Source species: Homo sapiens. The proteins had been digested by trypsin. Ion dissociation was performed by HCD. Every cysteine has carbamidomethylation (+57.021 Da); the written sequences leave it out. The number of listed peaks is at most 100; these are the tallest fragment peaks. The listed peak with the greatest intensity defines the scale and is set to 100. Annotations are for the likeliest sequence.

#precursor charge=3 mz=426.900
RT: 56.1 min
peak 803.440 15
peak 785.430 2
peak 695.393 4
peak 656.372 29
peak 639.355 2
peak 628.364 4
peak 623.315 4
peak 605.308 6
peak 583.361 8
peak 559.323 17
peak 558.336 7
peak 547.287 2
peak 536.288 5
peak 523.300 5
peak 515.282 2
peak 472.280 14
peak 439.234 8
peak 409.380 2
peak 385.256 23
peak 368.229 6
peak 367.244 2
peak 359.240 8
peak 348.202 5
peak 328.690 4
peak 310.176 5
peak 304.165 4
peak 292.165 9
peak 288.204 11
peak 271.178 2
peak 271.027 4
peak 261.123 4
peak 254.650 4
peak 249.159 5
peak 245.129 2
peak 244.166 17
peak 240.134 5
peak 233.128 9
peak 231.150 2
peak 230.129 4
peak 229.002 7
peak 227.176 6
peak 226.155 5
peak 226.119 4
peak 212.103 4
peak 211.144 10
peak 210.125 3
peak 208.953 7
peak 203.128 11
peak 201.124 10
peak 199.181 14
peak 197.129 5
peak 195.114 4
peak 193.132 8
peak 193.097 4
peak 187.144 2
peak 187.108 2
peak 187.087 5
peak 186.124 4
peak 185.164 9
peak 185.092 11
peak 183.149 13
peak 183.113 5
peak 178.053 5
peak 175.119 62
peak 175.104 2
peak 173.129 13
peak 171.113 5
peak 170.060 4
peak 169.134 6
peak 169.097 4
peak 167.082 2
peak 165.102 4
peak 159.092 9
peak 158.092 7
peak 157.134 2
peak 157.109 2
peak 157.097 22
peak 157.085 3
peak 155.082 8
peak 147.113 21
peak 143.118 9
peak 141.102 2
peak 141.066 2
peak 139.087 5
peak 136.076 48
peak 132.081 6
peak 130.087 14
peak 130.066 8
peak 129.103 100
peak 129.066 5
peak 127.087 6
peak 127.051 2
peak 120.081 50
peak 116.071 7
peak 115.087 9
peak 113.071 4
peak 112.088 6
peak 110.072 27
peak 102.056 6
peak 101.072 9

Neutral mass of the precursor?
1277.678 Da, found by subtracting 1.00728 from the m/z and multiplying the difference by 3.

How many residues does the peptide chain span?
11 residues.

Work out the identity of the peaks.
y(1) (175.119) | y(2) (288.204) | y(3) (385.256) | y(3)^2+ (193.132) | y(5) (559.323) | y(6) (656.372) | y(6)^2+ (328.690) | y(7) (803.440) | b(2) (185.092) | b(5) (623.315) | y(1)-H2O (157.109) | y(1)-NH3 (158.092) | y(2)-NH3 (271.178) | y(3)-H2O (367.244) | y(3)-NH3 (368.229) | y(7)-H2O (785.430) | b(2)-H2O (167.082) | b(5)-H2O (605.308) | a(2) (157.097) | int YKF (439.234) | int PYKF (536.288) | R-NH3 immonium (112.088) | F immonium (120.081) | Y immonium (136.076)

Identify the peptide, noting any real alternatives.
SPYKFPSSPLR
Posterior probability: 99%

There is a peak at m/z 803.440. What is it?
m/z 803.440 = y(7); the last 7 residues (FPSSPLR), charge 1+.

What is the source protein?
Retinoblastoma-associated protein (RB1, P06400), residues 788 to 798.